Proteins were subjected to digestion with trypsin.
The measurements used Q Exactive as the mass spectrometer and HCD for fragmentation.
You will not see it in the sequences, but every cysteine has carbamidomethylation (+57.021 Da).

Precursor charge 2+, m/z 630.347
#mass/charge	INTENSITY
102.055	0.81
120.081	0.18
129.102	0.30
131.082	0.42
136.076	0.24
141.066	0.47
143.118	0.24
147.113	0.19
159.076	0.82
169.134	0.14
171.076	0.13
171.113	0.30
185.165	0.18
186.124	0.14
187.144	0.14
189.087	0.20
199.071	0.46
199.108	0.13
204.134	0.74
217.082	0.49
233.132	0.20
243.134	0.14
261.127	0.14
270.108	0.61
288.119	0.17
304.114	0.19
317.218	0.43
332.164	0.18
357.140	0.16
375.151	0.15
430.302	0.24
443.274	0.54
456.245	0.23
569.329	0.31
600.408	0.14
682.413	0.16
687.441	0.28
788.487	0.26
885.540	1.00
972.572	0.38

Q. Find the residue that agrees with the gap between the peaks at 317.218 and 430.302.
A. It works out to 113.084, which fits leucine or isoleucine (L/I) (residue mass 113.084).

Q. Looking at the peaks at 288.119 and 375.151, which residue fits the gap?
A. Between the peaks lies a gap of 87.032, matching serine (S), for which the residue mass is 87.032.

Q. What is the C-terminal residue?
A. Lysine (K)

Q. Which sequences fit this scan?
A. ASESPTSGLIIGK
ID confidence: almost certain

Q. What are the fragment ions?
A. [(885.540, "y9"), (159.076, "b2"), (102.055, "imm. E"), (204.134, "y2"), (270.108, "b3-18"), (443.274, "y9(2+)"), (217.082, "int. SE"), (141.066, "b2-18"), (199.071, "int. SE-18"), (317.218, "y3"), (131.082, "a2"), (972.572, "y10"), (569.329, "int. PTSGLI"), (171.113, "int. GL"), (129.102, "y1-18"), (687.441, "y7"), (788.487, "y8"), (143.118, "int. GL-28"), (430.302, "y4"), (456.245, "int. PTSGL"), (189.087, "int. TS"), (147.113, "y1"), (304.114, "int. SES"), (288.119, "b3"), (357.140, "b4-18"), (375.151, "b4"), (186.124, "y2-18"), (600.408, "y6"), (171.076, "int. TS-18"), (199.108, "int. PT")]